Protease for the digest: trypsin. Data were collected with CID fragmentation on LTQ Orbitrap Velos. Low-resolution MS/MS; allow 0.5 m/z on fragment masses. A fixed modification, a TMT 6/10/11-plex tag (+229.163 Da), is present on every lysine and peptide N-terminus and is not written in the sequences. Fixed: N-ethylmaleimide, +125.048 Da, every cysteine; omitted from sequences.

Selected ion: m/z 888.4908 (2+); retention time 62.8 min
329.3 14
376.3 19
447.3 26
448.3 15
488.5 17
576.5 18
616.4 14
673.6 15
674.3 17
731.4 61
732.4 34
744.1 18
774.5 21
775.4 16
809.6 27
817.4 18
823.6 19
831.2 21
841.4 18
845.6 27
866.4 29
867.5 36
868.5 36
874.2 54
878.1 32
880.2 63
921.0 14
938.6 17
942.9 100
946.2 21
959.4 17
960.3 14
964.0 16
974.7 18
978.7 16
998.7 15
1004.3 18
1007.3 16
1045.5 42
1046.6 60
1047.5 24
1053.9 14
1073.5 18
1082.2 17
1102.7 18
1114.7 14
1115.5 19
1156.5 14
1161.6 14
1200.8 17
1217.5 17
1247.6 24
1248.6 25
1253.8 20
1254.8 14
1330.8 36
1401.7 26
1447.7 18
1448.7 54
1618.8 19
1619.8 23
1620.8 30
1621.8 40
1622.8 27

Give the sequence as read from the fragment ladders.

The precursor has m/z 888.4908 and charge 2+, which gives a neutral mass of 1774.967 Da.

y series read C-terminus first; origin at water plus a proton (19.018):
y1 376.3: +357.3 = K(+229.16)
y2 447.3: +71.0 = A
y3 576.5: +129.2 = E
y5 817.4: +240.9 = a gap, perhaps L/I + Q
y6 1045.5: +228.1 = C(+125.05)
y8 1247.6: +202.1 = a gap, perhaps A + M, or D + S, or T + T
y10 1447.7: +200.1 = a gap, perhaps A + E, or L/I + S, or T + V
Subtracting the last y ion from MH+: 328.3 = V with the terminal +229.16

Beginning at a proton (1.007), read the b ions from the N-terminus:
b1 329.3: +328.3 = V with the terminal +229.16
b? 616.4: +287.1 = a gap, perhaps M + R, or T + W
b? 731.4: +115.0 = D
b? 959.4: +228.0 = C(+125.05)

From b 616.4, y 1247.6 and the neutral mass: 87.0 = S

Putting the steps together: V[200.1 Da]SDC[240.9 Da]EAK. This is not a full sequence.

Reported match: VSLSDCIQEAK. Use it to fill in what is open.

SL accounts for the 200.1 gap (calc. 200.116).
IQ accounts for the 240.9 gap (calc. 241.143).
Calculated mass 1774.954 Da; observed 1774.967 Da.

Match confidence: high
Annotated peaks: {"b1": 329.3, "y1": 376.3, "y2": 447.3, "y3": 576.5, "b4": 616.4, "b5": 731.4, "b5 M+1": 732.4, "y5": 817.4, "b6": 959.4, "y6": 1045.5, "y8": 1247.6, "y10": 1447.7}